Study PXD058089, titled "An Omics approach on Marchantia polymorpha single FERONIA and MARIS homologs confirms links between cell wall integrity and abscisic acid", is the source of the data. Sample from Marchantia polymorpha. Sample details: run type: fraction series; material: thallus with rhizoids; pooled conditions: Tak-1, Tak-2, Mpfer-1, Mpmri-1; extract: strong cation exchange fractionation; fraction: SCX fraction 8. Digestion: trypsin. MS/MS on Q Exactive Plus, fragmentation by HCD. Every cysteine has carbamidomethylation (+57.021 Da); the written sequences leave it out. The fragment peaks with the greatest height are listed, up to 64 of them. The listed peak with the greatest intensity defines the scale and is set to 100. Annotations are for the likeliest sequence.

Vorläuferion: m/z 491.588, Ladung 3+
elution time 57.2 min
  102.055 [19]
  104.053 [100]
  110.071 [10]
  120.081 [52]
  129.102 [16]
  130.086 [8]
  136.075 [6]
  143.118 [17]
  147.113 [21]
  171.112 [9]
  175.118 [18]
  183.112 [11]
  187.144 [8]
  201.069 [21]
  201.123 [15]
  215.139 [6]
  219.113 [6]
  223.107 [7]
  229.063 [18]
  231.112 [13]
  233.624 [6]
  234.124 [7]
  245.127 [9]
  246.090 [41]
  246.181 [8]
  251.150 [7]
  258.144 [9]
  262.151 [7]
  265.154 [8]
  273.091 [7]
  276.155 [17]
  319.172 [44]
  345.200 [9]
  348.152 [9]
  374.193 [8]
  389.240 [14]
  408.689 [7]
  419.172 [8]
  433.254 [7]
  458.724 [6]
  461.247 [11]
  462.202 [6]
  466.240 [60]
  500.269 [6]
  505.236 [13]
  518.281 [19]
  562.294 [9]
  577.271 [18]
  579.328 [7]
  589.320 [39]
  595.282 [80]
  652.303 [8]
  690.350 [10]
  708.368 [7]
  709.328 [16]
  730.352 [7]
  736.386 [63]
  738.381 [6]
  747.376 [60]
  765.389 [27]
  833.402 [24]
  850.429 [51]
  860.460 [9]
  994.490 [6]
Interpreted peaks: 175.118 (y1 +R); 262.151 (y2 +S); 319.172 (y3 +G); 466.240 (y4 +F); 233.624 (y4++); 595.282 (y5 +E); 994.490 (y9); 708.368 (b6); 765.389 (b7 +G); 245.127 (y2-NH3); 577.271 (y5-H2O); 461.247 (b4-H2O); 562.294 (b5-H2O); 690.350 (b6-H2O); 747.376 (b7-H2O); 374.193 (b7-H2O++); 860.460 (b8-H2O); 102.055 (a1); 201.123 (a2); 143.118 (internal GI-CO); 171.112 (internal GI); 251.150 (internal LH); 110.071 (imm. H); 120.081 (imm. F)
Peptide: EVLHTQGIEFGSR
Confidence: 99%
Mods: none | Chemical formula: C64H101N19O21 | Monoisotopic mass: 1471.7419 Da | Explained intensity: 44% | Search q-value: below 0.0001 | Protein match: trans-cinnamate 4-monooxygenase (AXG93_242s1150, A0A176VLX3) | Species: Marchantia polymorpha | Residues the ladder does not order: E1-H4, T5-Q6